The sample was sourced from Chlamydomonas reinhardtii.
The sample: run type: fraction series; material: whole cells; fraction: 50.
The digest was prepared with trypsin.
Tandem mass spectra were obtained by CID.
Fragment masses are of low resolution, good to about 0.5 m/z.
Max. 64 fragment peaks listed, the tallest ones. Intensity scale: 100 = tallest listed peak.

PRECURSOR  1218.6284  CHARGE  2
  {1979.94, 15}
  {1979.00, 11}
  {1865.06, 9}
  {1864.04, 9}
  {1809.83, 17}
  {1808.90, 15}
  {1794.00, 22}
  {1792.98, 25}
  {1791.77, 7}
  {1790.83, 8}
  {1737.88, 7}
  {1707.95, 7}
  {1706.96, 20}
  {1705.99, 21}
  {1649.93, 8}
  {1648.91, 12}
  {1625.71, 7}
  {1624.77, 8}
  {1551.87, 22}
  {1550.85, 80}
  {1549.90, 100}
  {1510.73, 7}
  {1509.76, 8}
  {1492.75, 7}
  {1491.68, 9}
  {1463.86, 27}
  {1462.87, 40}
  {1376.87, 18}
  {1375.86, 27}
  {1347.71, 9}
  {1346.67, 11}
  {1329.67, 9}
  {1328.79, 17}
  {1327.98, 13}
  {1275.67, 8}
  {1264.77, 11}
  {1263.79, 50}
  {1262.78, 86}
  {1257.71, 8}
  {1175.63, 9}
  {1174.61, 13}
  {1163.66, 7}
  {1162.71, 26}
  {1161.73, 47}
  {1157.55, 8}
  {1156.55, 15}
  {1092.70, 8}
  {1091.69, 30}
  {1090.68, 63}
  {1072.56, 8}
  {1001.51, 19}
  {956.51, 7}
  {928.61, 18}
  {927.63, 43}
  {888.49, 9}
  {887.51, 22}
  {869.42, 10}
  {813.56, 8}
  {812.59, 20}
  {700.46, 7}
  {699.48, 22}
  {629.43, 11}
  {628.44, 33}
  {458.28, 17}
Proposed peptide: FDYFASGVSSLTAYDLAGLGLIR
Certainty: 99%
Elemental formula: C113H170N26O34; Mass error: +2.0 ppm; Bonds covered: 15 of 22; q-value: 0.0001; Species: Chlamydomonas reinhardtii; Measured neutral mass: 2435.242 Da
Fragment matches: 458.28: y4, 628.44: y6, 699.48: y7, 812.59: y8, 927.63: y9, 1090.68: y10, 1161.73: y11, 1262.78: y12, 1375.86: y13, 1462.87: y14, 1549.90: y15, 1648.91: y16, 1705.99: y17, 1792.98: y18, 1864.04: y19, 887.51: b8, 1174.61: b11, 1275.67: b12, 1346.67: b13, 1509.76: b14, 1624.77: b15, 1737.88: b16, 1808.90: b17, 1979.00: b19, 1072.56: y10-H2O, 869.42: b8-H2O, 956.51: b9-H2O, 1156.55: b11-H2O, 1257.71: b12-H2O, 1491.68: b14-H2O, 1790.83: b17-H2O, 629.43: y6 M+1, 700.46: y7 M+1, 813.56: y8 M+1, 888.49: b8 M+1, 928.61: y9 M+1, 1091.69: y10 M+1, 1157.55: b11-H2O M+1, 1162.71: y11 M+1, 1175.63: b11 M+1, 1263.79: y12 M+1, 1347.71: b13 M+1, 1376.87: y13 M+1, 1463.86: y14 M+1, 1510.73: b14 M+1, 1550.85: y15 M+1, 1625.71: b15 M+1, 1649.93: y16 M+1, 1706.96: y17 M+1, 1791.77: b17-H2O M+1, 1794.00: y18 M+1, 1809.83: b17 M+1, 1865.06: y19 M+1, 1979.94: b19 M+1